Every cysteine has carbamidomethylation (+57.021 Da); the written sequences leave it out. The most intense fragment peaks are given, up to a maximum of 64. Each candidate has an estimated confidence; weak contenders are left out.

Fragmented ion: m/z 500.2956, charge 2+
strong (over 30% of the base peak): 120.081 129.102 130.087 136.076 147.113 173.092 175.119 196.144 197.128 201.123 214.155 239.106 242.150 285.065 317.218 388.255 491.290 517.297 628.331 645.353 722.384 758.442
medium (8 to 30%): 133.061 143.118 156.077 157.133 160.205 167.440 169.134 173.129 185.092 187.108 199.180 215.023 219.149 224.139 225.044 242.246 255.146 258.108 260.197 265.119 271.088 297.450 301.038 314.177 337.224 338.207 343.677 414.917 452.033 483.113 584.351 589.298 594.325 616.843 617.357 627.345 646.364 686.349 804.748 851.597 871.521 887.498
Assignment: QLLQEAGIK (99%)
PTMs: none; Mass error: +0.6 ppm; Share of listed intensity explained: 49%; Backbone bonds with an ion: 8 of 8; Protein match: Bifunctional phosphoribosylaminoimidazole carboxylase/phosphoribosylaminoimidazole succinocarboxamide synthetase (PAICS, P22234); Location: 66-74; Measured neutral mass: 998.577 Da; Peptide ends: one end was not made by the enzyme; Residues the ladder does not order: none
Ion assignments:
mz,ion
129.102,y_1-18
130.087,y_1-17
147.113,y_1
214.155,a_2
224.139,b_2-18
242.150,b_2
258.108,int QE
260.197,y_2
314.177,y_6-18^2+
317.218,y_3
337.224,b_3-18
338.207,b_3-17
388.255,y_4
491.290,p-18^2+
517.297,y_5
594.325,b_5-18
627.345,y_6-18
628.331,y_6-17
645.353,y_6
722.384,b_7-18
758.442,y_7
871.521,y_8

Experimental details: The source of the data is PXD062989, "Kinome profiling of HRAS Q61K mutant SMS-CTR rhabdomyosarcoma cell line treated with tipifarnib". The sample analysed here came from Homo sapiens. Sample conditions: strain: SMS-CTR; material: rhabdomyosarcoma cell line; genotype: HRAS Q61K mutant; extract: multiplexed kinase inhibitor bead enrichment. The peptides result from digestion with trypsin. Recorded with HCD fragmentation (instrument: Q Exactive HF).